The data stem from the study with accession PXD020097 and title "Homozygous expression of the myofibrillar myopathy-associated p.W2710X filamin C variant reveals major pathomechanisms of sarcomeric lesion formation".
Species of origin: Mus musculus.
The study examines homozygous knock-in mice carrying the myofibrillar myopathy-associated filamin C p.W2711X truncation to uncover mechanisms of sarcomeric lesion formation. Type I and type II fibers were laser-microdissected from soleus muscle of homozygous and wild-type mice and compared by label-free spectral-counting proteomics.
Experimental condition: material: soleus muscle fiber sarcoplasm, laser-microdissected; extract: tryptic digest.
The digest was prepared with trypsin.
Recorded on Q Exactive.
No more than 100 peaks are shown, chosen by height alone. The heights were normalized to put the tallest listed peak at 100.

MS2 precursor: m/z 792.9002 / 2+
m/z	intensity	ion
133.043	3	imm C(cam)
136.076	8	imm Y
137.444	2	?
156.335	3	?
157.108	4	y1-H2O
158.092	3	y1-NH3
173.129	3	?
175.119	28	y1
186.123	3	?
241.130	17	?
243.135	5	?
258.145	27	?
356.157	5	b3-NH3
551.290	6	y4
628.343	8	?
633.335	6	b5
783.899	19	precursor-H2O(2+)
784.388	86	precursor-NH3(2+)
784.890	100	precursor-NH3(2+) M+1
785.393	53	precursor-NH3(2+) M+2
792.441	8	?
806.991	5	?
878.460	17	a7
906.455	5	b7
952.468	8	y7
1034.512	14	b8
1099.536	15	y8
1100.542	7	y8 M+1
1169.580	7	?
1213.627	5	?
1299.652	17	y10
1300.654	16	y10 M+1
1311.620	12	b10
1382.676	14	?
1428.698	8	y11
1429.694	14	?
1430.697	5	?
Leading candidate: RESIFC[Carbamidomethyl]IQYNVR - very strong
Mods: carbamidomethylation on C6
Bond coverage: 8 of 11
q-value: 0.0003
Observed mass: 1583.786 Da
Residues whose order the peaks leave open: S3-I4, C6-I7, Y9-N10